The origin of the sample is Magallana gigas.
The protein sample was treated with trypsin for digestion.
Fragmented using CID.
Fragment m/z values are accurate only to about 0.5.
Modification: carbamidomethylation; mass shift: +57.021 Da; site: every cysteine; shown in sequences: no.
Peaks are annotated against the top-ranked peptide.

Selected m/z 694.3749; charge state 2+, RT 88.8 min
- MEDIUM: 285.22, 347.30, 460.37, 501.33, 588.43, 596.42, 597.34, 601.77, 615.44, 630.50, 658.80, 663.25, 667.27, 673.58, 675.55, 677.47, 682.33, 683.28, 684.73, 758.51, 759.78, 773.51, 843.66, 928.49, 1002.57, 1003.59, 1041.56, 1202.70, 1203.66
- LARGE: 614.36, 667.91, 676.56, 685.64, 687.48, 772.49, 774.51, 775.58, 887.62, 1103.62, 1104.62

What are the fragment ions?
ion	m/z
y3	347.30
y4	460.37
y6	630.50
y7	687.48
y8	774.51
y9	887.62
y10	1002.57
y11	1103.62
y12	1202.70
b3	285.22
b5	501.33
b6	614.36
b8	758.51
b10	928.49
b11	1041.56
b6-H2O	596.42
precursor-H2O++	685.64
y8 M+1	775.58
y10 M+1	1003.59
y11 M+1	1104.62
y12 M+1	1203.66

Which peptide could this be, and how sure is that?
GQVTDISGGLLAEK (confidence 99%)

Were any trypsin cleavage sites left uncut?
Count: 0.

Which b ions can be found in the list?
b3, b5, b6, b8, b10 and b11.